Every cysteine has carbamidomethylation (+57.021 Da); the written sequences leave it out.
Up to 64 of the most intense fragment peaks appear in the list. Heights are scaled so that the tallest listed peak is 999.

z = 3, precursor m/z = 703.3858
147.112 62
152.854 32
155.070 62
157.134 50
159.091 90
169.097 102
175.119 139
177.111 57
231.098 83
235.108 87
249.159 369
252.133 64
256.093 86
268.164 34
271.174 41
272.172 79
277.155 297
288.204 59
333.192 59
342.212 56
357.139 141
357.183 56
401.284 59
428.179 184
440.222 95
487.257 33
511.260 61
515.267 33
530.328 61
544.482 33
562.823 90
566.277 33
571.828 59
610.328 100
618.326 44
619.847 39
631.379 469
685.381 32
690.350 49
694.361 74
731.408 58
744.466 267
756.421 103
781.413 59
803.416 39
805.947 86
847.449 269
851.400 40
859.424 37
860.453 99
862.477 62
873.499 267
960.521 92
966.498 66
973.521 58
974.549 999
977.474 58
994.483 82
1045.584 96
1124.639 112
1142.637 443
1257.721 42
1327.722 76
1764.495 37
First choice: IYYAVK[+43.0058]ANPATEITELLR 90%
Elemental formula: C96H154N24O29 | Monoisotopic mass: 2107.1314 Da | Precursor mass error: +2.0 ppm | Share of listed intensity explained: 65% | Bonds covered: 15 of 17 | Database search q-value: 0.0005 | Observed mass: 2107.136 Da | Residues whose order the peaks leave open: I1-Y2, A7-N8
Ions assigned: 169.097 internal PA, 175.119 y1, 231.098 internal TE, 235.108 internal YA, 249.159 a2, 271.174 y2-NH3, 277.155 b2, 288.204 y2, 342.212 internal AVK[+43.0058], 401.284 y3, 440.222 b3, 511.260 b4, 530.328 y4, 562.823 y10-H2O(2+), 571.828 y10(2+), 610.328 b5, 618.326 b11(2+), 619.847 y11-H2O(2+), 631.379 y5, 744.466 y6, 781.413 b6, 873.499 y7, 966.498 b8, 974.549 y8, 1045.584 y9, 1124.639 y10-H2O, 1142.637 y10, 1327.722 y12

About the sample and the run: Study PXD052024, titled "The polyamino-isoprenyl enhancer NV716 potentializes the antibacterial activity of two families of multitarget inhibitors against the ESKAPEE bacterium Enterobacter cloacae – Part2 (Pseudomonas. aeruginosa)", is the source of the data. The sample under study is from Pseudomonas aeruginosa BWHPSA046. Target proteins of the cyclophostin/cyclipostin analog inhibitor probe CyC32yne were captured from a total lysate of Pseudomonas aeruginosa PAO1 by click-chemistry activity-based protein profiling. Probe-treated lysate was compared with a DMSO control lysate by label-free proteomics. The sample: strain: PAO1; material: total cell lysate; extract: streptavidin enrichment of desthiobiotin-clicked proteins. Protease used: trypsin. Measured on Q Exactive Plus. Multiply charged fragments may be listed at their singly charged m/z, since the data were charge-deconvoluted.